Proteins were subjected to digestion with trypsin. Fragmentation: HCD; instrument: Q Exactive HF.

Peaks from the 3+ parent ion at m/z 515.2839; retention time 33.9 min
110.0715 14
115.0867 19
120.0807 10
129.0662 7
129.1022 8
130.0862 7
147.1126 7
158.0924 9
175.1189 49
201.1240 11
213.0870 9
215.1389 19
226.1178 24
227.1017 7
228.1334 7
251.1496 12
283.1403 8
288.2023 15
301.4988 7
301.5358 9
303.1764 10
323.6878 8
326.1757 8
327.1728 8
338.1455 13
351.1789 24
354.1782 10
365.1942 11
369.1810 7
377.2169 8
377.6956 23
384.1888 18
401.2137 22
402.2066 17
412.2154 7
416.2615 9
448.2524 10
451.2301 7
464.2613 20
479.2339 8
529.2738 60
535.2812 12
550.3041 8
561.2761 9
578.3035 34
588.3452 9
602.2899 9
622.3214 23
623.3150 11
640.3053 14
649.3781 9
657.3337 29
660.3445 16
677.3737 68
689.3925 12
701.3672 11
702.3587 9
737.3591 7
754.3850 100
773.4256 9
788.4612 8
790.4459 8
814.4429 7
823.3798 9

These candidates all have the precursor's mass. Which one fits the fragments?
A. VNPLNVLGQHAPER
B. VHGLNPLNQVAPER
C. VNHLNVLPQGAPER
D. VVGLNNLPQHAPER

Selected: C, VNHLNVLPQGAPER.

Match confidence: 0.99
Fragment ions:
  110.07 imm(H)
  129.07 int(GA)
  158.09 y1-NH3
  175.12 y1
  226.12 int(PQ)
  227.10 int(PE)
  228.13 int(LN)
  251.15 int(HL)
  283.14 int(PQG)
  351.18 b3
  354.18 int(PQGA)
  365.19 int(NHL)
  369.18 y7-NH3++
  377.70 y7++
  384.19 y3-NH3
  401.21 y3
  464.26 b4
  479.23 int(NHLN)
  529.27 y5
  561.28 b5-NH3
  578.30 b5
  640.31 y6-NH3
  649.38 a6
  657.33 y6
  660.34 b6-NH3
  677.37 b6
  737.36 y7-NH3
  754.39 y7
  773.43 b7-NH3
Likely also present: AEHIWEGVSSATTR, 3+, precursor 515.26. Ions: b3 338.15, y3 377.22, y4 448.25, b4 451.23, y5 535.28